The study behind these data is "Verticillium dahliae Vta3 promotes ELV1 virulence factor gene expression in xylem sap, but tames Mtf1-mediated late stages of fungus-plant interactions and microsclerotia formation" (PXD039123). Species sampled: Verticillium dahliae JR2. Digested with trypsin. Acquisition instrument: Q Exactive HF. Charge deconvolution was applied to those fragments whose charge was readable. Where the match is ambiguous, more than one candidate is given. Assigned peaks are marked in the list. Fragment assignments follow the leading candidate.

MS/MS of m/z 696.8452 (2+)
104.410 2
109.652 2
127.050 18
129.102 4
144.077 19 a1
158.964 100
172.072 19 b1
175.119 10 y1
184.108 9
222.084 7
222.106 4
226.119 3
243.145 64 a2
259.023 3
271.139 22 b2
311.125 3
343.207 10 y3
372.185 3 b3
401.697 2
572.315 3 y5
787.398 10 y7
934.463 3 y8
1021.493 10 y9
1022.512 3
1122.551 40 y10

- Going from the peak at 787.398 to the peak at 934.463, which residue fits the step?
  Here the gap is 147.065, a match for phenylalanine (F) with its residue mass of 147.068.

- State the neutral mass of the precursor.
  With 1.00728 as the proton mass, (m/z − 1.00728) × 2 = 1391.676 Da.

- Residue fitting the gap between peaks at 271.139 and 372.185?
  That is a gap of 101.046, so it matches threonine (T) (residue mass 101.048).

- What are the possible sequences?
  [Carbamidomethyl]-NVTSFSQQTPAR, 0.85

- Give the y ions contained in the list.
  y1, y3, y5, y7, y8, y9 and y10.

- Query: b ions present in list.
  b1, b2 and b3.

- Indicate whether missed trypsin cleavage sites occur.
  No.

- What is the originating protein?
  Ribosomal eL28/Mak16 domain-containing protein (BJF96_g4611, A0A2J8DQP3), residues 88 to 99.